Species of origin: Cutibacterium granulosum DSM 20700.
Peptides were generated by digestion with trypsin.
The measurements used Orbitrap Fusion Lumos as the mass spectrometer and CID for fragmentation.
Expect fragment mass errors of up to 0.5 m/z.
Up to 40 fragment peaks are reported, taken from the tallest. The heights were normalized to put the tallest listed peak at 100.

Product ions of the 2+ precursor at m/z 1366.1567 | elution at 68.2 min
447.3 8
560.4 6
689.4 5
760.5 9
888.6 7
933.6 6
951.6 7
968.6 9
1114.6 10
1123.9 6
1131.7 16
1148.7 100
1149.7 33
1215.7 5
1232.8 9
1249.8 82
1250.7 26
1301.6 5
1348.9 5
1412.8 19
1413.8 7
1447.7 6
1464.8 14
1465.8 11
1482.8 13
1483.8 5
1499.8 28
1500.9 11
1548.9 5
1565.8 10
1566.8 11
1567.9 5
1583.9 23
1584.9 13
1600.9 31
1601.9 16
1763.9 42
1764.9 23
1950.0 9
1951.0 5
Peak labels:
1148.7: y10
1249.8: y11
1763.9: y15
1149.7: y10 isotope
1600.9: y14
1499.8: y13
1250.7: y11 isotope
1764.9: y15 isotope
1583.9: b13
1412.8: y12
1601.9: y14 isotope
1131.7: b9
1464.8: b12-H2O
1482.8: b12
1584.9: b13 isotope
1500.9: y13 isotope
1566.8: b13-NH3
1114.6: b9-NH3
1565.8: b13-H2O
760.5: y7
1950.0: y16
1232.8: b10
968.6: b8
447.3: y4
951.6: b8-NH3
888.6: y8
1413.8: y12 isotope
560.4: y5
1567.9: b13-NH3 isotope
1215.7: b10-NH3
1483.8: b12 isotope
689.4: y6
1951.0: y16 isotope
1301.6: b11-H2O
Top candidate: NILENPTWYTSYTPYQAEISQGR
Chance of being right: 99%
Calculated monoisotopic mass: 2730.2926 Da; Share of listed intensity explained: 94%; Bond coverage: 12 of 22; Neutral mass: 2730.299 Da